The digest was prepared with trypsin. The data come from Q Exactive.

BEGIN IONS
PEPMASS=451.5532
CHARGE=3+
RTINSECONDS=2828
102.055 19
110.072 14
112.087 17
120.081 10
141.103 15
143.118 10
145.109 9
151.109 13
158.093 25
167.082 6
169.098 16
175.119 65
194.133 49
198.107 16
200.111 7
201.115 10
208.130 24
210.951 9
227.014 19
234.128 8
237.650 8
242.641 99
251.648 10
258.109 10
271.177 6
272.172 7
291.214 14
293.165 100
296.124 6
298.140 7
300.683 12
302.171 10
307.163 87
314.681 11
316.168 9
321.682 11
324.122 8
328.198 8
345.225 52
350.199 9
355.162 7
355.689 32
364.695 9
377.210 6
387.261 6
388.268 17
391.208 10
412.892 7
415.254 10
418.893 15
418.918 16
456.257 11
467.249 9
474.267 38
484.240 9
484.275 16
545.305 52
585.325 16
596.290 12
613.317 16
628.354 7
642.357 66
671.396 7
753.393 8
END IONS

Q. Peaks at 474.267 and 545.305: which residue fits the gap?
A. The spacing comes out at 71.038. That corresponds to alanine (A), residue mass 71.037.

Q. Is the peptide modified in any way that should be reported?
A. Yes. Reportable: an iTRAQ 4-plex tag on the N-terminus and phosphorylation on S3.

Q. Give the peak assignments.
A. 175.119 is y1 +R | 345.225 is y3 +GL | 474.267 is y4 +E | 545.305 is y5 +A | 642.357 is y6 +P | 321.682 is y6++ | 151.109 is b1++ +(+144.10)-R | 415.254 is b2 +N | 208.130 is b2++ | 158.093 is y1-NH3 | 271.177 is y2-NH3 | 328.198 is y3-NH3 | 456.257 is y4-H2O | 753.393 is y7-H2O | 484.275 is b3-H3PO4 | 242.641 is b3-H3PO4++ | 613.317 is b4-H3PO4 | 307.163 is b4-H3PO4++ | 355.689 is b5-H3PO4++ | 391.208 is b6-H3PO4++ | 484.240 is b8-H3PO4++ | 387.261 is a2 | 418.893 is prec-H3PO4+++ | 141.103 is int. PA-CO | 169.098 is int. PA | 258.109 is int. AEG | 298.140 is int. EPA | 355.162 is int. PAEG | 102.055 is imm(E) | 112.087 is imm(R-NH3) | 145.109 is intact tag

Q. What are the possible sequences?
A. (+144.10)-RNS(+79.97)EPAEGLR
Match probability: 0.99
Alternative assignments: none close

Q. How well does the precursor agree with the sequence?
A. The mass error is +0.8 ppm, as the calculated m/z is 451.5529.